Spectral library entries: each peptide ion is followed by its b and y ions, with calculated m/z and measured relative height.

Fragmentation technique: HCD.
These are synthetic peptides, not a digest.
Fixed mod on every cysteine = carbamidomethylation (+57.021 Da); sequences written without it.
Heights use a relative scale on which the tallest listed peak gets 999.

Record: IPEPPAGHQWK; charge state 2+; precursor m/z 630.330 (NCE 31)
147.113  80 "y1"
211.144  110 "b2"
333.192  50 "y2"
340.187  130 "b3"
412.214  100 "y7 2+"
460.741  999 "y8 2+"
461.251  430 "y3"
464.238  10 "b9 2+"
525.262  10 "y9 2+"
573.788  170 "y10 2+"
598.310  20 "y4"
655.331  30 "y5"
726.368  30 "y6"
799.410  10 "b8"
823.421  180 "y7"
920.474  569 "y8"
927.468  10 "b9"
1049.516  70 "y9"
1146.569  50 "y10"

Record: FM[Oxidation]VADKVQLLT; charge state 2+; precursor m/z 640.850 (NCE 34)
120.066  130 "y1"
233.150  180 "y2"
295.111  999 "b2"
346.234  10 "y3"
394.180  270 "b3"
404.207  10 "b7 2+"
465.217  90 "b4"
468.236  150 "b8 2+"
474.292  30 "y4"
524.778  90 "b9 2+"
567.315  50 "y10 2+"
580.244  150 "b5"
701.456  20 "y6"
708.339  50 "b6"
807.407  100 "b7"
816.483  40 "y7"
887.520  80 "y8"
935.466  180 "b8"
986.588  90 "y9"
1048.550  130 "b9"

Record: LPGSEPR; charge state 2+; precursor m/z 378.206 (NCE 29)
175.119  70 "y1"
211.144  20 "b2"
272.172  380 "y2"
321.664  999 "y6 2+"
401.214  20 "y3"
488.246  140 "y4"
545.268  789 "y5"
642.321  360 "y6"

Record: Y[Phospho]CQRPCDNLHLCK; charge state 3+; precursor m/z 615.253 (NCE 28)
147.113  450 "y1"
279.147  130 "y4 2+"
307.143  390 "y2"
392.710  180 "y6 2+"
420.228  220 "y3"
557.286  609 "y4"
578.766  559 "y9 2+"
656.816  789 "y10 2+"
688.227  390 "b4"
720.845  999 "y11 2+"
800.861  200 "y12 2+"
1060.338  150 "b7"
1174.381  160 "b8"
1287.465  140 "b9"

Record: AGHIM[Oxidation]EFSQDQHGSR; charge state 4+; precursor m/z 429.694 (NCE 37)
129.066  50 "b2"
175.119  220 "y1"
228.619  240 "y4 2+"
262.151  130 "y2"
263.626  40 "b5 2+"
266.125  699 "b3"
292.649  40 "y5 2+"
319.172  999 "y3"
328.147  30 "b6 2+"
350.162  110 "y6 2+"
379.209  260 "b4"
414.191  30 "y7 2+"
456.231  649 "y4"
457.707  260 "y8 2+"
509.227  20 "b9 2+"
526.244  240 "b5"
531.242  30 "y9 2+"
584.290  360 "y5"
655.287  160 "b6"
699.317  450 "y6"
827.375  70 "y7"
914.407  80 "y8"
1061.476  20 "y9"

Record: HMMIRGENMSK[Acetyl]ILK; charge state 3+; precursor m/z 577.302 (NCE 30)
147.113  180 "y1"
260.197  160 "y2"
269.107  210 "b2"
335.170  20 "b5 2+"
373.281  20 "y3"
400.147  20 "b3"
428.202  20 "b7 2+"
485.223  20 "b8 2+"
543.386  10 "y4"
550.744  60 "b9 2+"
594.260  100 "b10 2+"
609.337  20 "y10 2+"
630.419  30 "y5"
665.879  70 "y11 2+"
679.312  619 "b11 2+"
731.399  759 "y12 2+"
735.854  260 "b12 2+"
761.459  20 "y6"
792.396  60 "b13 2+"
796.920  999 "y13 2+"
875.502  20 "y7"
1061.566  20 "y9"
1100.480  20 "b9"
1187.512  30 "b10"
1357.617  40 "b11"

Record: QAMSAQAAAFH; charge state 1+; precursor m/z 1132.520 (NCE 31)
156.077  999 "y1"
200.103  230 "b2"
303.145  549 "y2"
331.143  300 "b3"
374.182  689 "y3"
445.219  609 "y4"
489.213  360 "b5"
516.257  709 "y5"
715.352  210 "y7"
759.345  210 "b8"
933.425  200 "y9"